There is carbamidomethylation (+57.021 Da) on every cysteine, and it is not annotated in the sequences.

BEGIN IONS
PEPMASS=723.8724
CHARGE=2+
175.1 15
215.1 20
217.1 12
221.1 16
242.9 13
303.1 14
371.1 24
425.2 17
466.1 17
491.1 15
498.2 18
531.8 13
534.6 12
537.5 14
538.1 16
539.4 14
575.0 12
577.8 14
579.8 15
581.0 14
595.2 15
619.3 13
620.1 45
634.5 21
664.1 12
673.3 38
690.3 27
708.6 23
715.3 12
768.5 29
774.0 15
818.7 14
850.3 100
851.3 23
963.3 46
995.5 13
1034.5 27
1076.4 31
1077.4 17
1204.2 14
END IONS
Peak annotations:
* 175.1 = y1 +R
* 303.1 = y2 +Q
* 491.1 = y4 +TS
* 619.3 = y5 +Q
* 690.3 = y6 +A
* 850.3 = y7 +C
* 963.3 = y8 +L
* 1076.4 = y9 +L
* 371.1 = b3 +LEQ
* 673.3 = y6-NH3
* 466.1 = b4-H2O
* 215.1 = a2
* 851.3 = y7 iso1
* 1077.4 = y9 iso1
Interpretation: LEQLLCAQTSQR 0.99
Mods: only the fixed ones
Error: +0.4 ppm
Matched intensity: 48%
Cleavages seen: 8 of 11
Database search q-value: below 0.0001
Residues the ladder does not order: L1-Q3, T9-S10

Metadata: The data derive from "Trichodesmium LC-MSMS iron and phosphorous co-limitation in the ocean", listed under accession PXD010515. organism=Trichodesmium erythraeum IMS101. The sample was digested using trypsin. Measurements were performed with Orbitrap Fusion as the instrument. Fragment m/z values are accurate only to about 0.5.